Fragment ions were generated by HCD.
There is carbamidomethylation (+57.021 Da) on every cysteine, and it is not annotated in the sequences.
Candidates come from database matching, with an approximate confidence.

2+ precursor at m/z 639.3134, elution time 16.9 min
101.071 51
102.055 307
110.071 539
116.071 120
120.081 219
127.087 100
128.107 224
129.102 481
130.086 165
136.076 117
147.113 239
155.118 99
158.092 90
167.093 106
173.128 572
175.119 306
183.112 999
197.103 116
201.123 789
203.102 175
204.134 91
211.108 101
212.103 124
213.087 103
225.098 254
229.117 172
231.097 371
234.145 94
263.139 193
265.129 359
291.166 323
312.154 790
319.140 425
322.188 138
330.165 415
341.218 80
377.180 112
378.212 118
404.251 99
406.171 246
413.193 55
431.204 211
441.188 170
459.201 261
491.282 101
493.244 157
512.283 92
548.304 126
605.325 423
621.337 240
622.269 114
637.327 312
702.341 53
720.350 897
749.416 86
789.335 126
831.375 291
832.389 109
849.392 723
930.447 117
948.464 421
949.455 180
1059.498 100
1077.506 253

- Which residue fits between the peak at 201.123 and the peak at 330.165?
  The distance between the peaks is 129.042, which fits the residue mass of glutamate (E), 129.043.

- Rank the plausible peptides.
  VTEVEN[Deamidated]GGSLGSK 99%

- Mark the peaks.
  102.055 (imm. E) | 129.102 (y1-H2O) | 130.086 (y1-NH3) | 147.113 (y1) | 173.128 (a2) | 183.112 (b2-H2O) | 201.123 (b2) | 203.102 (int. TE-CO) | 211.108 (int. EV-H2O) | 213.087 (int. TE-H2O) | 229.117 (int. EV) | 231.097 (int. TE) | 234.145 (y2) | 291.166 (y3) | 312.154 (b3-H2O) | 330.165 (b3) | 404.251 (y4) | 491.282 (y5) | 548.304 (y6) | 605.325 (y7) | 702.341 (y8-H2O) | 720.350 (y8) | 849.392 (y9) | 930.447 (y10-H2O) | 948.464 (y10) | 1059.498 (y11-H2O) | 1077.506 (y11)

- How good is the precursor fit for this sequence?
  With a calculated m/z of 639.3146, the error comes to -1.9 ppm.

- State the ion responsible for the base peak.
  Peak at m/z 183.112, assigned b2-H2O: the first 2 residues (VT), charge 1+ after loss of water.

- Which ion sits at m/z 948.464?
  Peak m/z 948.464 -> y10: the last 10 residues (VENGGSLGSK), charge 1+.

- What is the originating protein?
  Pyruvate kinase PKM (PKM, P14618), residues 194 to 206.